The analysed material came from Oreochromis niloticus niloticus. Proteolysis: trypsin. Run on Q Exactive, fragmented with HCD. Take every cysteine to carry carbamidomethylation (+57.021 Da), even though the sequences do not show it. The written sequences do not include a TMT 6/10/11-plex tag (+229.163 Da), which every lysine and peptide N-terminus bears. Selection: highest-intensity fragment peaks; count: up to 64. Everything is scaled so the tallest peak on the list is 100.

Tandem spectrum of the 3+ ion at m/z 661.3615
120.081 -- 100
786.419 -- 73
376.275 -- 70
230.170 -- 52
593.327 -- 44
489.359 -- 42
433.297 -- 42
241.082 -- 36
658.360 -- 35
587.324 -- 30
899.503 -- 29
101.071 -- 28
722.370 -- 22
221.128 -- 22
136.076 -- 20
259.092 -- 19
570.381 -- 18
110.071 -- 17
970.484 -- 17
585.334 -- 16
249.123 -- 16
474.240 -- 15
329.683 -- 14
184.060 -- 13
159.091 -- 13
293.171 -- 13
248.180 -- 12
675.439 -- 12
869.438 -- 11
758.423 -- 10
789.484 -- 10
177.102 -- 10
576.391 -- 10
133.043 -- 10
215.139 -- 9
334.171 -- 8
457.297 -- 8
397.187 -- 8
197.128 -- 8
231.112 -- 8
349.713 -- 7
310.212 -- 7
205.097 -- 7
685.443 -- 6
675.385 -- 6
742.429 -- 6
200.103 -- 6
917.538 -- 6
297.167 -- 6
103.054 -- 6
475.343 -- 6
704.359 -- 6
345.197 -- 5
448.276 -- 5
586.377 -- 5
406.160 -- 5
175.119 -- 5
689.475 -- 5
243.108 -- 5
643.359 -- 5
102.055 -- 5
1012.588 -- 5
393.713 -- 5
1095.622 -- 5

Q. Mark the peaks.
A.
101.07: Imm-Q
102.06: Imm-E
120.08: Imm-F
133.04: Imm-C(cam)
197.13: IT-H2O internal
200.10: AQ internal
215.14: IT internal
221.13: TF-CO internal
230.17: whole tag
231.11: TF-H2O internal
249.12: TF internal
297.17: y3^2+
345.20: b1
376.28: y1
433.30: y2
474.24: b2
587.32: b3
593.33: y3
658.36: b4
704.36: y4-H2O
722.37: y4
758.42: a5
786.42: b5
869.44: y5
899.50: b6
970.48: y6
1012.59: b7
1095.62: b8-H2O

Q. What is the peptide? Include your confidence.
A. {"DELAQLITFECGK": "99%"}

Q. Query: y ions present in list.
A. y1, y2, y3, y4, y5 and y6.